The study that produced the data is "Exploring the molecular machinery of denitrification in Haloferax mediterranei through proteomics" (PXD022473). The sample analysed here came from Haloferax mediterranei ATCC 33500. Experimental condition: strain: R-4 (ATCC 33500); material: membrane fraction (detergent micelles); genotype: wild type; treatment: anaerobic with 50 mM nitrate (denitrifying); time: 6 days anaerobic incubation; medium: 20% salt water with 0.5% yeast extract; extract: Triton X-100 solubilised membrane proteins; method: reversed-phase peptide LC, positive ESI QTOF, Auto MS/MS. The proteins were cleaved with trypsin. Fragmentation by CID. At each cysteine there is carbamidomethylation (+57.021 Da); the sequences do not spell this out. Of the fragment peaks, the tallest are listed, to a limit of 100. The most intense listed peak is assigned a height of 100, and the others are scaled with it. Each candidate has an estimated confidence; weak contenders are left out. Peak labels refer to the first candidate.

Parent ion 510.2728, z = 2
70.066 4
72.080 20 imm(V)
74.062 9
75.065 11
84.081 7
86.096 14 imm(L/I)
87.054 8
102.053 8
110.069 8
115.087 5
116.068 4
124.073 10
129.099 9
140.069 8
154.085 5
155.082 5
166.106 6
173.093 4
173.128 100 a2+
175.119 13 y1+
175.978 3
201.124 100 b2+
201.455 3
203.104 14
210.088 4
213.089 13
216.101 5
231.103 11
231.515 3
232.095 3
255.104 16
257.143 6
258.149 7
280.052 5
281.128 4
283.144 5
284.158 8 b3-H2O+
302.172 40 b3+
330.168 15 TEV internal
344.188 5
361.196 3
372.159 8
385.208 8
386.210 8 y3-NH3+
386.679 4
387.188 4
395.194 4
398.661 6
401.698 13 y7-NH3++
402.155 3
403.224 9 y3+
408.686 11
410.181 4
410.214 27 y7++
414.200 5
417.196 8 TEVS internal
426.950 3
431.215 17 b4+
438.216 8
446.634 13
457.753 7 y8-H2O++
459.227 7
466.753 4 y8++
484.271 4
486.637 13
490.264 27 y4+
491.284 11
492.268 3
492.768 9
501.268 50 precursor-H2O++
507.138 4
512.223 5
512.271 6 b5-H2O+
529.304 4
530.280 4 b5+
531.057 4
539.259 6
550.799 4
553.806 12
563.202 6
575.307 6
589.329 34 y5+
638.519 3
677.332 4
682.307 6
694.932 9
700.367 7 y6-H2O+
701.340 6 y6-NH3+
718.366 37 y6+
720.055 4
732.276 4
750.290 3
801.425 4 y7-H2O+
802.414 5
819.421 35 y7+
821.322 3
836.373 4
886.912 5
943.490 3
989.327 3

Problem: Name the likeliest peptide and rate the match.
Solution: SLTEVSLDR
Confidence: high, 99%
Runners-up: none found

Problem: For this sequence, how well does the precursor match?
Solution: The error is +1.5 ppm, given a calculated m/z of 510.2720.

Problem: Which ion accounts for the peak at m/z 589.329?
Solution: That peak, m/z 589.329, is y5+: the last 5 residues (VSLDR), charge 1+.